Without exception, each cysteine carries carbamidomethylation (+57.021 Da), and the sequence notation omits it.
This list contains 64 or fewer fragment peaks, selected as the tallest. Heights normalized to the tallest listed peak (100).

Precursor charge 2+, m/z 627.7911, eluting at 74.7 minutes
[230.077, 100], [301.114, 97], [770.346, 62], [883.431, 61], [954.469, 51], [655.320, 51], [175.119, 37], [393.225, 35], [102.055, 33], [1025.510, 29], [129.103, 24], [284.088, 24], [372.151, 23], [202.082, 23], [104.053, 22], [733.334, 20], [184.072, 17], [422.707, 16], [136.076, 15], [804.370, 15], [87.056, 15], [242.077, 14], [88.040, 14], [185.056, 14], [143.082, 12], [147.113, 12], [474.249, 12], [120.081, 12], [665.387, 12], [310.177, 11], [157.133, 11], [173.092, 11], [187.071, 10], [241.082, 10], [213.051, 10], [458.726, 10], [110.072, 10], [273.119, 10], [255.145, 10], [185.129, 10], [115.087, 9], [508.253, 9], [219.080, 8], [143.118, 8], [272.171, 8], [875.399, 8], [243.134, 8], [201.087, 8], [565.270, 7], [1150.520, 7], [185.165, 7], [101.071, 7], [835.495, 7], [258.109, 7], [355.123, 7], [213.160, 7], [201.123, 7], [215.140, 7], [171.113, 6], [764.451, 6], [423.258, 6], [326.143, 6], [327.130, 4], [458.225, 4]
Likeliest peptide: NDAALDFDFAR
Conf.: near certain, 99%
Modifications: none
Molecular formula: C55H79N15O19
Calculated monoisotopic mass: 1253.5677 Da
Precursor error: -0.0 ppm
Explained intensity: 63%
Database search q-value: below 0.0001
Taxon: Paracoccus denitrificans
Identified fragments: {"y(1) +R": 175.119, "y(3) +FA": 393.225, "y(4) +D": 508.253, "y(5) +F": 655.320, "y(6) +D": 770.346, "y(7) +L": 883.431, "y(8) +A": 954.469, "y(9) +A": 1025.510, "b(2) +ND": 230.077, "b(3) +A": 301.114, "b(4) +A": 372.151, "b(2)-NH3": 213.051, "b(3)-NH3": 284.088, "b(4)-NH3": 355.123, "a(1)": 87.056, "a(2)": 202.082, "a(3)": 273.119, "int AA-CO": 115.087, "int AA": 143.082, "int AL-CO": 157.133, "int AL": 185.129, "int DA": 187.071, "int DAA": 258.109, "D immonium": 88.040, "F immonium": 120.081}

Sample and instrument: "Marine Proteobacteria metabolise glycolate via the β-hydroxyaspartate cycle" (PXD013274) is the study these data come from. The biological material was derived from Paracoccus denitrificans PD1222. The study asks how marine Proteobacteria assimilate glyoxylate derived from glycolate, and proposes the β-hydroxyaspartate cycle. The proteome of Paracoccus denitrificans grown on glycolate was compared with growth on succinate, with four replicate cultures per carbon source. Experimental condition: strain: PD1222; material: cells; time: mid-exponential phase; extract: SDS lysate, tryptic peptides (SP3). The digesting enzyme was trypsin. Instrument used: Q Exactive.